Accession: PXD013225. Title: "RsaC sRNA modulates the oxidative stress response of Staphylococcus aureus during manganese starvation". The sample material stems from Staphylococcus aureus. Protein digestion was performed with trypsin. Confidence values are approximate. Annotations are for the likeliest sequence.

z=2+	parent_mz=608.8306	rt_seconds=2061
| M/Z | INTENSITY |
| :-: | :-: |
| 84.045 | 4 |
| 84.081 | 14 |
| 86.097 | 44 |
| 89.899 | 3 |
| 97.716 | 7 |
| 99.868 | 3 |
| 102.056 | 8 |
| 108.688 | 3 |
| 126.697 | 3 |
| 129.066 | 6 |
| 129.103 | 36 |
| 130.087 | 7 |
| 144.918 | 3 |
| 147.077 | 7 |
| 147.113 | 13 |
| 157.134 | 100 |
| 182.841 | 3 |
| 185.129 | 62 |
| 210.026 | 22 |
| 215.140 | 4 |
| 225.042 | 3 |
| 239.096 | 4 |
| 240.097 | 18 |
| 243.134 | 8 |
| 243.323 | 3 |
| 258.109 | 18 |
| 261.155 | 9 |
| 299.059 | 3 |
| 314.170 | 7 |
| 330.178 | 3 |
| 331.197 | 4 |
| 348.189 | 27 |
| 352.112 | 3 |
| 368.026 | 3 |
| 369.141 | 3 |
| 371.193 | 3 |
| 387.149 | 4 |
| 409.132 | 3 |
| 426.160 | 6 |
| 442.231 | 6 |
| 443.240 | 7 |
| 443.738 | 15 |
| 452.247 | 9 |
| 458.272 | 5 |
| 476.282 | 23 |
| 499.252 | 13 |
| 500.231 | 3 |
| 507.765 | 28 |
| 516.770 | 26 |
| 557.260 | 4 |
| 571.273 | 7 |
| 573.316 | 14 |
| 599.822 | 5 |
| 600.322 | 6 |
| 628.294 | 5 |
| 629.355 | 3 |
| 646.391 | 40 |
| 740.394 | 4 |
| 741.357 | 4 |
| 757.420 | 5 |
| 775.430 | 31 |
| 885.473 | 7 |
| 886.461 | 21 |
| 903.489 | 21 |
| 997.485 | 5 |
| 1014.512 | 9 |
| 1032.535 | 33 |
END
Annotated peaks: y1 = 147.113 | y2 = 261.155 | y3 = 348.189 | y4 = 476.282 | y6 = 646.391 | y7 = 775.430 | y8 = 903.489 | y8++ = 452.247 | y9 = 1032.535 | y9++ = 516.770 | y10++ = 573.316 | b2 = 185.129 | b3 = 314.170 | b4 = 442.231 | b5 = 571.273 | b6 = 628.294 | y1-H2O = 129.103 | y1-NH3 = 130.087 | y3-H2O = 330.178 | y4-H2O = 458.272 | y7-H2O = 757.420 | y8-H2O = 885.473 | y8-NH3 = 886.461 | y8-H2O++ = 443.240 | y8-NH3++ = 443.738 | y9-H2O = 1014.512 | y9-H2O++ = 507.765 | a2 = 157.134 | parent-H2O++ = 599.822 | parent-NH3++ = 600.322 | internal-LE-CO = 215.140 | internal-EQ-H2O = 240.097 | internal-LE = 243.134 | internal-EQ = 258.109 | internal-EQE-H2O = 369.141 | internal-LEQ = 371.193 | internal-EQE = 387.149 | immonium E-H2O = 84.045 | immonium K-NH3 = 84.081 | immonium L/I = 86.097 | immonium E = 102.056
Possible identities:
1. ALEQEGIKSNK, 99%
Modifications: none | Intensity explained: 85% | Protein's organism: Staphylococcus aureus | Precursor neutral mass: 1215.647 Da | Order not fixed by the main ion series: none